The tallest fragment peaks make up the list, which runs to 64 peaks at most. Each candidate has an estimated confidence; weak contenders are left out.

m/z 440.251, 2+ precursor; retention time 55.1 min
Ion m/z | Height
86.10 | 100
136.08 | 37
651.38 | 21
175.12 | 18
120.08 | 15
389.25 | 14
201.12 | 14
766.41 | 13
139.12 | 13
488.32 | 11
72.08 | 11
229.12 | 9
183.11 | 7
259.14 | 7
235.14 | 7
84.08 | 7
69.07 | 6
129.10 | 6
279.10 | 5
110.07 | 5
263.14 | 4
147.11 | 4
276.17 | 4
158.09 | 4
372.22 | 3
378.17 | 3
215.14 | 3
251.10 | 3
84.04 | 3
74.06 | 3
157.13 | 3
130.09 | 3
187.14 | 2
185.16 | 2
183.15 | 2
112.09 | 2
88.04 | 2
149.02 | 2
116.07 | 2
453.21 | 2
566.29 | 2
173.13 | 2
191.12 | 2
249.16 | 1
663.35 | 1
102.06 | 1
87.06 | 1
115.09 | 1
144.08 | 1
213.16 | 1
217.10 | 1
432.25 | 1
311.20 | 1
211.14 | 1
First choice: IDYVITR
Probability correct: 98%
Mods: none; Calculated mass: 878.4862 Da; Share of listed intensity explained: 76%; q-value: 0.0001; Order not shown by the fragments: none
Annotated peaks: imm(V) (72.08); imm(T) (74.06); imm(L/I) (86.10); imm(D) (88.04); imm(R-NH3) (112.09); imm(Y) (136.08); y1-NH3 (158.09); y1 (175.12); internal VI-CO (185.16); internal IT-CO (187.14); a2 (201.12); internal VI (213.16); internal IT (215.14); b2 (229.12); internal YV-CO (235.14); internal DY-CO (251.10); y2-NH3 (259.14); internal YV (263.14); y2 (276.17); internal DY (279.10); y3-NH3 (372.22); internal DYV (378.17); y3 (389.25); y4 (488.32); y5 (651.38); y6 (766.41)

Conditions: organism=Schistosoma mansoni. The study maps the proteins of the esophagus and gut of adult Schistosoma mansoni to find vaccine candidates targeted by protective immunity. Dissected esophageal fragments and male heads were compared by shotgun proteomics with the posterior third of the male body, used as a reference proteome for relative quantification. Conditions of this sample: material: male head; time: adult, 45 days after mouse infection; sex: male. Proteins were subjected to digestion with trypsin.